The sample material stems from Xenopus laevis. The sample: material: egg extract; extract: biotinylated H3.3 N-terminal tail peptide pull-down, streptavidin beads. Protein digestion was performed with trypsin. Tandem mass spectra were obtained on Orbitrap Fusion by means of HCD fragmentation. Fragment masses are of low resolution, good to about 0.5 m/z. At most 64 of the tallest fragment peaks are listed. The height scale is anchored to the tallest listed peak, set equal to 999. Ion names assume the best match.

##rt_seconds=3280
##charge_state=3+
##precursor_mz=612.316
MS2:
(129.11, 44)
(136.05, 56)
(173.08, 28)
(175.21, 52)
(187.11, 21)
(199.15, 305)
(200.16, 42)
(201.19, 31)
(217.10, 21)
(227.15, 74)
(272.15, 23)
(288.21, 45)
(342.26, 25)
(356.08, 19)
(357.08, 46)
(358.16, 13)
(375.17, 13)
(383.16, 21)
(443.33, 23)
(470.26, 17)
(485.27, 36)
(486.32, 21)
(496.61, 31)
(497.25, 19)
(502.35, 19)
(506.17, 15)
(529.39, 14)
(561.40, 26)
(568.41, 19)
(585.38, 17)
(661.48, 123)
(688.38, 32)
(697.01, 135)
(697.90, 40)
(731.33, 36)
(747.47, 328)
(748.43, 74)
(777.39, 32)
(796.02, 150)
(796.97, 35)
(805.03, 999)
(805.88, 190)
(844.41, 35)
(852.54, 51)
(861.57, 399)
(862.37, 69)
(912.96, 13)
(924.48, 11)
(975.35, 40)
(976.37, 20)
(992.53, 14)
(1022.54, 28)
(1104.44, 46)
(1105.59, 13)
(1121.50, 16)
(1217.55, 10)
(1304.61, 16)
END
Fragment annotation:
175.21 → y(1) +R
992.53 → y(8)
1121.50 → y(9) +E
561.40 → y(9)++
661.48 → y(11)++ +SL
697.01 → y(12)++ +A
747.47 → y(13)++ +T
805.03 → y(14)++ +D
227.15 → b(2) +IL
342.26 → b(3) +D
443.33 → b(4) +T
731.33 → y(6)-NH3
844.41 → y(7)-NH3
796.02 → y(14)-H2O++
852.54 → y(15)-H2O++
199.15 → a(2)
861.57 → y(7) or y(15)++
Putative IDs:
1. ILDTASLEMLNESSRR - 99%
Modified residues: none
Chemical formula: C75H131N23O28S
Theoretical neutral mass: 1833.9255 Da
Cleavages seen: 7 of 15
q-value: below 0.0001
Measured neutral mass: 1833.926 Da
Stretches of unproven order: S6-L7, M9-R15